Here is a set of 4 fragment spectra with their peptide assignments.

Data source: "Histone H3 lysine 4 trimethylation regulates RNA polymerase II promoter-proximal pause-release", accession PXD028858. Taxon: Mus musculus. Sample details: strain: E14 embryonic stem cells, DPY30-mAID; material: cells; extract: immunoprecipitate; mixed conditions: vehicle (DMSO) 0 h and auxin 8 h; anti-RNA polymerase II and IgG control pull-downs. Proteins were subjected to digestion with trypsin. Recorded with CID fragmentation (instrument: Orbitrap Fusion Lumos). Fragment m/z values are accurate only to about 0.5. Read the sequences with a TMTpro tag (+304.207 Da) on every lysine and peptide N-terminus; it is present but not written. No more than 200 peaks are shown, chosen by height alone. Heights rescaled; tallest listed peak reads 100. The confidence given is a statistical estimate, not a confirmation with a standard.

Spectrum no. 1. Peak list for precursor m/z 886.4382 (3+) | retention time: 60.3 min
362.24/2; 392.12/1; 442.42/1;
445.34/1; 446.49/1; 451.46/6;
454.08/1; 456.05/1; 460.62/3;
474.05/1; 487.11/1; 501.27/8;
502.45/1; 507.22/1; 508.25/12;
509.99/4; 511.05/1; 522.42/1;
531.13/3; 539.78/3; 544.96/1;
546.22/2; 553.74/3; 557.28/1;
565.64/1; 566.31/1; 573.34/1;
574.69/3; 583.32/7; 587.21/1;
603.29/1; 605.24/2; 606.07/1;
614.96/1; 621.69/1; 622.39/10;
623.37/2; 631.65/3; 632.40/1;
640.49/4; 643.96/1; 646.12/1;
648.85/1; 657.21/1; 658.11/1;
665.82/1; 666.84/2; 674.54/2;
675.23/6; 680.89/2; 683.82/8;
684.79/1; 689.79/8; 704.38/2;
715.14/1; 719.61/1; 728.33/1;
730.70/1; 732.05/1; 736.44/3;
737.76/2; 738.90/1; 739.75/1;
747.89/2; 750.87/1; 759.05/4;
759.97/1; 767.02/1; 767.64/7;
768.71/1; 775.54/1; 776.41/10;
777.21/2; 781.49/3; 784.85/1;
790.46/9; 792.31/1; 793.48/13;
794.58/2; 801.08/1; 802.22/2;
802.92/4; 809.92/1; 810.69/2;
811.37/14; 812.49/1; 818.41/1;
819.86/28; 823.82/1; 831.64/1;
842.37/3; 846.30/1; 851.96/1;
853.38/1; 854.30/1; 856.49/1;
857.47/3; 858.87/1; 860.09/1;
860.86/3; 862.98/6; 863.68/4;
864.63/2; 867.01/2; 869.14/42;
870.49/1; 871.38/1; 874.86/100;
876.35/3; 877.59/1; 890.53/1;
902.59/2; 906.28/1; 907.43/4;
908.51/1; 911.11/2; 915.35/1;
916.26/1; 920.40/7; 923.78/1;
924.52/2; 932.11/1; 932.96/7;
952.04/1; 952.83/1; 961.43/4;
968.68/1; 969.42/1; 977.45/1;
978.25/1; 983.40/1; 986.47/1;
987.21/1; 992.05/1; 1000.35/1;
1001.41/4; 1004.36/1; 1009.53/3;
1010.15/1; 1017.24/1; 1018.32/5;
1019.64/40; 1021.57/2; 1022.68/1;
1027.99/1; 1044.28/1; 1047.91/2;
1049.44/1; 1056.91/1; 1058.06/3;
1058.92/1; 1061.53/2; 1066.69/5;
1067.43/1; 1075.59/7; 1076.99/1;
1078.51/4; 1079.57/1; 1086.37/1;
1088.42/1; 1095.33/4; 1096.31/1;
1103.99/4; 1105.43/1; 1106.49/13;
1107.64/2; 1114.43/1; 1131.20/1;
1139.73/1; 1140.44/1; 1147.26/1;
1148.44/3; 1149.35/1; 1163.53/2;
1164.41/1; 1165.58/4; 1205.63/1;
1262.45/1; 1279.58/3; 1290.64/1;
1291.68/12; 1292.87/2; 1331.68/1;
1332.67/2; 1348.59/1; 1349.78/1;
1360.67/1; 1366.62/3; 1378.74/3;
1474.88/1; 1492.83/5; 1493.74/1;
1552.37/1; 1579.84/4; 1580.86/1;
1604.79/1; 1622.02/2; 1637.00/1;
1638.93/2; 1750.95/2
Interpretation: GPSGTDTVSGQSNSGNNGNNGK
Reliability: near certain, 99%
Molecular formula: C93[13C]14H175N31[15N]4O43
Theoretical neutral mass: 2656.2934 Da
Source protein: Trinucleotide repeat-containing gene 6B protein (Tnrc6b, Q8BKI2)
Fragment assignments: y15++ = 869.14 | b8+ = 1019.64 | y14++ = 819.86 | y14-NH3++ or y14-H2O++ = 811.37 | b9+ = 1106.49 | y5+ = 793.48 | b11+ = 1291.68 | y2+ = 508.25 | y13++ or y5-NH3+ = 776.41 | y3+ = 622.39 | b14++ = 790.46 | y11++ = 683.82 | b17++ = 932.96 | y9++ = 583.32 | b7+ = 920.40 | b20++ = 1075.59 | y1+ = 451.46 | b13+ = 1492.83 | y8+ = 1078.51 | y6+ = 907.43 | y9+ = 1165.58 | b14+ = 1579.84 | y10++ = 640.49 | b18++ = 961.43 | b21++ = 1103.99 | y8++ = 539.78 | b12+ = 1378.74 | y4+ = 736.44 | y11+ = 1366.62 | y10+ = 1279.58 | y14+ = 1638.93 | b10+ = 1163.53 | y3+ M+1 = 623.37 | y12++ = 747.89 | b16+ = 1750.95 | b3+ = 546.22 | b5+ = 704.38 | b11+ M+1 = 1292.87 | b9+ M+1 = 1107.64 | y5+ M+1 = 794.58 | b14+ M+1 = 1580.86 | b13+ M+1 = 1493.74 | y6+ M+1 = 908.51 | b10+ M+1 = 1164.41 | y8+ M+1 = 1079.57

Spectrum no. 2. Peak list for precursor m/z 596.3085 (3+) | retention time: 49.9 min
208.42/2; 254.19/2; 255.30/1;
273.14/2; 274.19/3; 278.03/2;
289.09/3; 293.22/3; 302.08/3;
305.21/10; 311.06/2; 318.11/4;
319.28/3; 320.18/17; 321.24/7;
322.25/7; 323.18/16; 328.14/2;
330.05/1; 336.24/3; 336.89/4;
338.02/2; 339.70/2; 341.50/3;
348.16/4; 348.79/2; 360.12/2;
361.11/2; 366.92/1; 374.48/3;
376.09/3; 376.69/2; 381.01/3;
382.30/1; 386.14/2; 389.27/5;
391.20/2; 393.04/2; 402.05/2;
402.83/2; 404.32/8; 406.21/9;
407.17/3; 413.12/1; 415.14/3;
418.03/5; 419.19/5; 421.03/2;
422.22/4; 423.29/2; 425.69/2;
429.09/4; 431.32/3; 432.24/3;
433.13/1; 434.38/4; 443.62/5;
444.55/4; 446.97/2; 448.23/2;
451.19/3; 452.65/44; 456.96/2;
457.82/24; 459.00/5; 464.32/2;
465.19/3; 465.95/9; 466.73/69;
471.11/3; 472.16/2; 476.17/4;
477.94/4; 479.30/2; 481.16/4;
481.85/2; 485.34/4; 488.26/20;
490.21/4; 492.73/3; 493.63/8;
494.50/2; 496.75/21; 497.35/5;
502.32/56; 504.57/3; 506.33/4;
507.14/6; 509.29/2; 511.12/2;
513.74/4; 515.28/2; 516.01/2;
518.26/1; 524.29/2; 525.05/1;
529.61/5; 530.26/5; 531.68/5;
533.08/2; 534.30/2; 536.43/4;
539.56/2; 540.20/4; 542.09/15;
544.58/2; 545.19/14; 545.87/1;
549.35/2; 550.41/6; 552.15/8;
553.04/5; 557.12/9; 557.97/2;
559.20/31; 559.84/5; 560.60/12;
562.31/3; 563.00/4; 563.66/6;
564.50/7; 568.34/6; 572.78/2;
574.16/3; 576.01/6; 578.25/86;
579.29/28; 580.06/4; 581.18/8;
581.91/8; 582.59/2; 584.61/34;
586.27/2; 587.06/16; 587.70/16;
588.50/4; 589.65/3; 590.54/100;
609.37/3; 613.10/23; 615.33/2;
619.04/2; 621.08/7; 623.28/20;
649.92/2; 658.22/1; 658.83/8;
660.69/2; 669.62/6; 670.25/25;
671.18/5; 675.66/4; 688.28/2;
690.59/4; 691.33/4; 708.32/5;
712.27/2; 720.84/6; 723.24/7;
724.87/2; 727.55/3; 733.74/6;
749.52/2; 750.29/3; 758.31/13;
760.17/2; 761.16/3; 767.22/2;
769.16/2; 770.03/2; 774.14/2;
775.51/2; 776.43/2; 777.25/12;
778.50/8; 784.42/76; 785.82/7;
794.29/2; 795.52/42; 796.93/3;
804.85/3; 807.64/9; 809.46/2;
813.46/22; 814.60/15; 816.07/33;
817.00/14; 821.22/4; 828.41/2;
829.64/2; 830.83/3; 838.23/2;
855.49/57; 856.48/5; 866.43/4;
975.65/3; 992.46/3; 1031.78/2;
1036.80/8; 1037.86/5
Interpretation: TTNSSHANGAAQAPR
Reliability: near certain, 99%
Molecular formula: C66[13C]7H120N24[15N]2O26
Theoretical neutral mass: 1785.9043 Da
Source protein: E3 ubiquitin-protein ligase UBR5 (Ubr5, Q80TP3)
Fragment assignments: parent-H2O+++ = 590.54 | y8+ = 784.42 | b6++ = 466.73 | y9+ = 855.49 | b7++ = 502.32 | b5+ = 795.52 | b8++ = 559.20 | y7+ = 670.25 | y6+ = 613.10 | y10++ = 496.75 | b10++ = 623.28 | b9++ = 587.70 | y5+ = 542.09 | b13++ = 758.31 | b5-H2O+ = 777.25 | b1+ = 406.21 | y7+ M+1 = 671.18 | b4+ = 708.32 | y9+ M+1 = 856.48 | y10+ = 992.46 | b1+ M+1 = 407.17

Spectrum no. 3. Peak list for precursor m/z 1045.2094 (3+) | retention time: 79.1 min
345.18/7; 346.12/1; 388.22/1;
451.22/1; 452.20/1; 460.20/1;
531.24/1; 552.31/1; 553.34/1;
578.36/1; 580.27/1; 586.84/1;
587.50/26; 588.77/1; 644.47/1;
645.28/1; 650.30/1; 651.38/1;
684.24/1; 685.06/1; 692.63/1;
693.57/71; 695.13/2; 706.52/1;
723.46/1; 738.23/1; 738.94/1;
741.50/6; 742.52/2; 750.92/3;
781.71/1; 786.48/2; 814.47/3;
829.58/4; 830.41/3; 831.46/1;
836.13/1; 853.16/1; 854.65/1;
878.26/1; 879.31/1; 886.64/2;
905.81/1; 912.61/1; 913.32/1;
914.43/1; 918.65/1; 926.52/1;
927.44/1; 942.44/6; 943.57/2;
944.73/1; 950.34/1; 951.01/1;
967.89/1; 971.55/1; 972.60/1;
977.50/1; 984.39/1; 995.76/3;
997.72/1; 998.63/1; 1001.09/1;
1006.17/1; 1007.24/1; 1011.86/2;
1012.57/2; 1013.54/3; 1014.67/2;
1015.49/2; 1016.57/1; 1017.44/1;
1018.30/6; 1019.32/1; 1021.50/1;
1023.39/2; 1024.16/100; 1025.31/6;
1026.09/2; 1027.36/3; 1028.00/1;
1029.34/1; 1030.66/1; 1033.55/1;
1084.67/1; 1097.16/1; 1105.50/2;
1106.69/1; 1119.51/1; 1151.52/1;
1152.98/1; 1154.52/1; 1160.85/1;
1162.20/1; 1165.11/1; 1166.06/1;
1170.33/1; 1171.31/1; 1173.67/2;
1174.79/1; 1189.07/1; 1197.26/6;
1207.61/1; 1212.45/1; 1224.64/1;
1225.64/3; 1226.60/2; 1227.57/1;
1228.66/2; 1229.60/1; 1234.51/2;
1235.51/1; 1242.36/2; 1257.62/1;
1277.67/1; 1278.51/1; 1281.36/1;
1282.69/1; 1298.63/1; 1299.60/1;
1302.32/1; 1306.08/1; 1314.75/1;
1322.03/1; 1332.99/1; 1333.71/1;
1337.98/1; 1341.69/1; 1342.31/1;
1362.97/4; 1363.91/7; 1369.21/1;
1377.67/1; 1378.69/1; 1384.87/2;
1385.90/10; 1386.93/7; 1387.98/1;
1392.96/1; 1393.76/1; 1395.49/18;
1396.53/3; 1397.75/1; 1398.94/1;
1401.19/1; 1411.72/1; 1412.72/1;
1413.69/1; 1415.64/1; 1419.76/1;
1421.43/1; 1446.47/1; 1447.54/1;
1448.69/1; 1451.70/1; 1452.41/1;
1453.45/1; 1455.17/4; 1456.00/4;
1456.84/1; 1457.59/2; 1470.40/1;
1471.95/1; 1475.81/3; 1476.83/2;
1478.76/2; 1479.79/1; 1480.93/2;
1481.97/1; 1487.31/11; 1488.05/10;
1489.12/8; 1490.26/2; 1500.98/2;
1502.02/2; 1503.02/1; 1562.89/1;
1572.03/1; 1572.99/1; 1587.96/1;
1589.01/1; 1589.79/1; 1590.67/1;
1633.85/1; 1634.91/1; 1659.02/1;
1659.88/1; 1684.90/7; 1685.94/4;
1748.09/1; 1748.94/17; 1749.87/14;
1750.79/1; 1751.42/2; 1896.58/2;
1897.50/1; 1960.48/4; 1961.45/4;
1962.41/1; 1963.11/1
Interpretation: M(+15.99)QAYQYEQISADPDKPLADGIR
Reliability: near certain, 99%
Molecular formula: C125[13C]14H219N31[15N]4O44S
Theoretical neutral mass: 3132.6047 Da
Source protein: Transcription elongation factor SPT6 (Supt6h, Q62383)
Fragment assignments: y10++ = 693.57 | y8++ = 587.50 | b19++ = 1395.49 | b12+ = 1748.94 | b12+ M+1 = 1749.87 | y10+ = 1385.90 | y3+ = 345.18 | y10+ M+1 = 1386.93 | b15++ = 1197.26 | b5+ = 942.44 | y7+ = 741.50 | b9+ = 1475.81 | y11++ = 750.92 | b4+ = 814.47 | b7+ = 1234.51 | y19++ = 1242.36 | y8+ = 1173.67 | y16++ = 1015.49 | y11+ = 1500.98 | y7+ M+1 = 742.52 | b9+ M+1 = 1476.83 | b5+ M+1 = 943.57 | y11+ M+1 = 1502.02 | b7+ M+1 = 1235.51 | y8+ M+1 = 1174.79

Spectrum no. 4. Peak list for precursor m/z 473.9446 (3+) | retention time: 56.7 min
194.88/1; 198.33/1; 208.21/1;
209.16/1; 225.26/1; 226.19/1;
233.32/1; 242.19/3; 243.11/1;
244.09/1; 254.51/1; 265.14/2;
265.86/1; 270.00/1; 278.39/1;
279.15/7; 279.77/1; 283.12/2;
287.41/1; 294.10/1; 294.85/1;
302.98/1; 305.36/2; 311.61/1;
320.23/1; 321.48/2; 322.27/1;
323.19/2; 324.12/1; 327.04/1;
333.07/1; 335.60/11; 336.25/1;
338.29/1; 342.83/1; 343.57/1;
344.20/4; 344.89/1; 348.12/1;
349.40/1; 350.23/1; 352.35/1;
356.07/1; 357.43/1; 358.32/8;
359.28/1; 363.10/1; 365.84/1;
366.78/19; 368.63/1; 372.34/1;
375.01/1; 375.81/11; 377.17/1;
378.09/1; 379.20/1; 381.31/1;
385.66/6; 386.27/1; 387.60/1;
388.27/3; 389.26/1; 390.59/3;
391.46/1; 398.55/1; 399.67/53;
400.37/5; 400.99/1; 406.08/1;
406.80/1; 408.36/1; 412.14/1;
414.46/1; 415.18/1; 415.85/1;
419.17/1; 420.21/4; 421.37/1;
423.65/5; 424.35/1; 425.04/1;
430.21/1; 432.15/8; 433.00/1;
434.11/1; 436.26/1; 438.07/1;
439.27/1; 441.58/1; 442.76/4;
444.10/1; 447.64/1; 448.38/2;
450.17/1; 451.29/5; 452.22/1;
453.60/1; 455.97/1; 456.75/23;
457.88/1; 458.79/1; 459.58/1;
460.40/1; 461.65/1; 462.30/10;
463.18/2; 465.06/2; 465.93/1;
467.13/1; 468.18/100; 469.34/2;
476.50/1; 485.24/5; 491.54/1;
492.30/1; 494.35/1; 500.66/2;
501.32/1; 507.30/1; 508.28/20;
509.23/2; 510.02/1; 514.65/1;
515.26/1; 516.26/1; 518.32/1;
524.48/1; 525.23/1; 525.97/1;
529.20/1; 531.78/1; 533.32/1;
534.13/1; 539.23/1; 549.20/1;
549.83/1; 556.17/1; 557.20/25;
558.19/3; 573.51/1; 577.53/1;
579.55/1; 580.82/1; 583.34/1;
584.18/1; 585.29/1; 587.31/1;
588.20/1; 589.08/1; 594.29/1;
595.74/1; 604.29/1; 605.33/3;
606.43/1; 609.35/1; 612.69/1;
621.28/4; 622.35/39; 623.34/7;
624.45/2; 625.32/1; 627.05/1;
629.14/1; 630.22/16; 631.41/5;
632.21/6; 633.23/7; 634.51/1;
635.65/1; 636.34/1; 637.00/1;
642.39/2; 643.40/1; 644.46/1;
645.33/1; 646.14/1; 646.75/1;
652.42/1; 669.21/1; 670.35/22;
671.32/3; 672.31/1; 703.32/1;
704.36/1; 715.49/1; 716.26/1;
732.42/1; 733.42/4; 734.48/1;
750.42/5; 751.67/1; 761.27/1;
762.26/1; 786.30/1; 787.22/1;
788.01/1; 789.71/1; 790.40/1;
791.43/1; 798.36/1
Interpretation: DHLQNGK
Reliability: near certain, 99%
Molecular formula: C49[13C]14H104N14[15N]4O18
Theoretical neutral mass: 1418.8127 Da
Source protein: Nucleolar RNA helicase 2 (Ddx21, Q9JIK5)
Fragment assignments: parent-H2O+++ = 468.18 | b4++ = 399.67 | y3+ = 622.35 | b2+ = 557.20 | b5++ = 456.75 | b3+ = 670.35 | y2+ = 508.28 | b3++ = 335.60 | y4++ = 375.81 | y5++ = 432.15 | y3+ M+1 = 623.34 | b2++ = 279.15 | y1+ = 451.29 | b6++ = 485.24 | y4+ = 750.42 | b1+ = 420.21 | y4-NH3+ = 733.42 | y3-NH3+ = 605.33 | b3+ M+1 = 671.32 | b2+ M+1 = 558.19 | y2+ M+1 = 509.23 | y1+ M+1 = 452.22 | y4-NH3+ M+1 = 734.48 | b1+ M+1 = 421.37 | y3-NH3+ M+1 = 606.43